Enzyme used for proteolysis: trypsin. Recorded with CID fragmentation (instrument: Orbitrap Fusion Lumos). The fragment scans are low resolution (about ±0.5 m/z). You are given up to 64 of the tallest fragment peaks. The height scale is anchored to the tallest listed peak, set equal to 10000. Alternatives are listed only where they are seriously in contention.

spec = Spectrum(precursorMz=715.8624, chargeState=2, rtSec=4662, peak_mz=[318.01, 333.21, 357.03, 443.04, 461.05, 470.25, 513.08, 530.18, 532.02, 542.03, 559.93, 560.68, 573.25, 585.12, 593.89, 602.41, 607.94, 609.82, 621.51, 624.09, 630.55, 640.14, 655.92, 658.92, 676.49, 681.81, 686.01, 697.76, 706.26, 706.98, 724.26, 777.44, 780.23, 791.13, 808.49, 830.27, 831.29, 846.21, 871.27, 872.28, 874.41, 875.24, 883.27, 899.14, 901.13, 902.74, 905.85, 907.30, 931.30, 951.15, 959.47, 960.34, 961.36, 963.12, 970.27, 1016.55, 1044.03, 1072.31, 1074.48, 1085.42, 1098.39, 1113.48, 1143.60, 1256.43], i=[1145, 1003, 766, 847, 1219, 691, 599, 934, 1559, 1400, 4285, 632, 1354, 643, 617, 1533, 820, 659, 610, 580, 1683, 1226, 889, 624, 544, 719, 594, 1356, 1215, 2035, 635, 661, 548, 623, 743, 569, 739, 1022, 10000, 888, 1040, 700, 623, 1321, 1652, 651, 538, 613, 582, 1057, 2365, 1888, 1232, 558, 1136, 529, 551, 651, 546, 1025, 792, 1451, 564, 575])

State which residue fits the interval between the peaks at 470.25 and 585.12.
The difference is 114.87, which corresponds to aspartate (D), residue mass 115.03.

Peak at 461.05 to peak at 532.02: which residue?
The observed gap, 70.97, agrees with the residue mass of alanine (A), 71.04.

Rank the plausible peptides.
- GLWLDWQAQGTR: 99%

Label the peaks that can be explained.
333.21 -> y3; 357.03 -> b3; 443.04 -> y4-H2O; 461.05 -> y4; 470.25 -> b4; 532.02 -> y5; 585.12 -> b5; 630.55 -> y10++; 706.98 -> precursor-H2O++; 846.21 -> y7; 871.27 -> a7; 899.14 -> b7; 970.27 -> b8; 1074.48 -> y9; 1098.39 -> b9; 1256.43 -> b11

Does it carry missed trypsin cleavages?
No missed sites.

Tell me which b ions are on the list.
b3, b4, b5, b7, b8, b9 and b11.